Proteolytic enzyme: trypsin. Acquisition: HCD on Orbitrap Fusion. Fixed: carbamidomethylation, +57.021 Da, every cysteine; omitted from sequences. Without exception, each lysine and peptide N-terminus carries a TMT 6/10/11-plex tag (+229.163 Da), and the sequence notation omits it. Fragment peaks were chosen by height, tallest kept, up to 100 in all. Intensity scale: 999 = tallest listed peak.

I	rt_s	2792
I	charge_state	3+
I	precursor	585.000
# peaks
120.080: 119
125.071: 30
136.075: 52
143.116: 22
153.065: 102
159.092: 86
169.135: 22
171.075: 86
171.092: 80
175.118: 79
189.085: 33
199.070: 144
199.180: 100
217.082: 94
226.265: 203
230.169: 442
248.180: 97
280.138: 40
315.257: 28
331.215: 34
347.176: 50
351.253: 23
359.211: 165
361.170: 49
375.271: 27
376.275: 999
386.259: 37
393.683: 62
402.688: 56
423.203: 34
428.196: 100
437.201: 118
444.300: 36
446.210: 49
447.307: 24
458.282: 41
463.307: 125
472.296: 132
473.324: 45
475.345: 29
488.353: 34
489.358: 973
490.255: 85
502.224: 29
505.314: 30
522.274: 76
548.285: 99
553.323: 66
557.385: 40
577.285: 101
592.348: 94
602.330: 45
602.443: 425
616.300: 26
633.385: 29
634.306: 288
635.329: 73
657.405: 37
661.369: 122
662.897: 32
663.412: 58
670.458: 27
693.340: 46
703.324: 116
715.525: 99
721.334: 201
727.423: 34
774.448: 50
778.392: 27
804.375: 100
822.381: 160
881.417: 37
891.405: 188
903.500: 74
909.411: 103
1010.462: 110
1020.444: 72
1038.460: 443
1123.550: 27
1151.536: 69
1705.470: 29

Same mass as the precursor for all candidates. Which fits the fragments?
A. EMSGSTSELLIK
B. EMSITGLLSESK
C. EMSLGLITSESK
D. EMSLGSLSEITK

Choice A, EMSGSTSELLIK.

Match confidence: secure, 99%
Assigned peaks: 376.275 y1+ | 489.358 y2+ | 602.443 y3+ | 715.525 y4+ | 359.211 b1+ | 490.255 b2+ | 577.285 b3+ | 634.306 b4+ | 721.334 b5+ | 822.381 b6+ | 909.411 b7+ | 1038.460 b8+ | 1151.536 b9+ | 616.300 b4-H2O+ | 703.324 b5-H2O+ | 804.375 b6-H2O+ | 891.405 b7-H2O+ | 1020.444 b8-H2O+ | 331.215 a1+ | 693.340 a5+ | 881.417 a7+ | 1010.462 a8+ | 1123.550 a9+ | 171.075 int ST-H2O | 189.085 int ST | 199.070 int SE-H2O | 217.082 int SE | 230.169 cleaved tag